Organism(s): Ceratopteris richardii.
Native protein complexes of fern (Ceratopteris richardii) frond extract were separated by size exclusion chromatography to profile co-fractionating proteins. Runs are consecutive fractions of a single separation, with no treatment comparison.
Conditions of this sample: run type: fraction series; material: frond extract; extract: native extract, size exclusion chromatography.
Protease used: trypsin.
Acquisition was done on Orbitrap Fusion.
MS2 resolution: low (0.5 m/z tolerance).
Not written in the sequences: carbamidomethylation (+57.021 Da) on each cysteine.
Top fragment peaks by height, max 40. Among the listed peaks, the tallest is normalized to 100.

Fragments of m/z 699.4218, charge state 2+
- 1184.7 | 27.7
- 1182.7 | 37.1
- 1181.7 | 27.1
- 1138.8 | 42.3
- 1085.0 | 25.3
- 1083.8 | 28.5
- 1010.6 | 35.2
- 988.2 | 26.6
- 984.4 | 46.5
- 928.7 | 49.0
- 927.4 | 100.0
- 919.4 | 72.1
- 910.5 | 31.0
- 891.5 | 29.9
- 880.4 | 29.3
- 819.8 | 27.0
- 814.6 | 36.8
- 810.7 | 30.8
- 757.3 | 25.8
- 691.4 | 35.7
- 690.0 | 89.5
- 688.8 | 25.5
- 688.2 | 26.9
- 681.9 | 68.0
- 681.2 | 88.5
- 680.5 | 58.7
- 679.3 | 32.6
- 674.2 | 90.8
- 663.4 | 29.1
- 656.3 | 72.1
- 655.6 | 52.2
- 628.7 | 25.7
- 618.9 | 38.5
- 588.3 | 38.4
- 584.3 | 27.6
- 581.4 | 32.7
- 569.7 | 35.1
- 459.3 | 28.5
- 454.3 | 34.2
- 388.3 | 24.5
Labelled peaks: 388.3 is y4 | 454.3 is b5-NH3 | 459.3 is y5 | 584.3 is b6 | 588.3 is y6 | 810.7 is b8 | 814.6 is y8 | 927.4 is y9 | 1010.6 is b10 | 1083.8 is y11 | 1182.7 is y12
Peptide: TNVGVLLLEAGLAK (firm)
Modifications: none; Formula: C63H112N16O19; Error: +0.1 ppm; Matched intensity: 25%; Backbone bonds with an ion: 7 of 13; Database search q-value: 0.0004; Source protein: Ribonuclease (KP509_26G032900, A0A8T2RM75); Location: 672-685; Order not shown by the fragments: T1-N2, G4-V5, G11-K14